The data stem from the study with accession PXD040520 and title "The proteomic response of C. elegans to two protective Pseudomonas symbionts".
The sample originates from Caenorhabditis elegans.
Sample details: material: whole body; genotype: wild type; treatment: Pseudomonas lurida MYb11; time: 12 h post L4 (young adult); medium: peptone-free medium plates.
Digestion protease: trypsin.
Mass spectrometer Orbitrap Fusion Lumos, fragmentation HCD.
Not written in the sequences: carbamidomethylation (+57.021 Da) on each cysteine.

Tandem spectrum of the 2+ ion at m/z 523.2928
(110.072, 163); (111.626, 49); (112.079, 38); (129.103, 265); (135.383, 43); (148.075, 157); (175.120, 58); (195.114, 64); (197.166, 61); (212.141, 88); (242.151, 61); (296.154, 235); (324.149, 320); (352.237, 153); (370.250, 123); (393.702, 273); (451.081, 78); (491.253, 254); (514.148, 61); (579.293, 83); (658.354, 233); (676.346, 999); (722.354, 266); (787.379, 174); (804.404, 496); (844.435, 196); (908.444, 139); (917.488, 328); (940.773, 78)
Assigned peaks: 175.12 is y(1), 579.29 is y(5), 676.35 is y(6), 804.40 is y(7), 917.49 is y(8), 370.25 is b(3), 787.38 is y(7)-NH3, 393.70 is y(7)-H2O²⁺, 352.24 is b(3)-H2O, 242.15 is IQ internal
Top candidate: KIQPSGPYR
Certainty: 0.99
PTMs: none; Molecular formula: C47H76N14O13; Explained intensity: 50%; Backbone bonds with an ion: 5 of 8; Protein match: Fatty acid synthase (fasn-1, P91871); Residues the ladder does not order: S5-Y8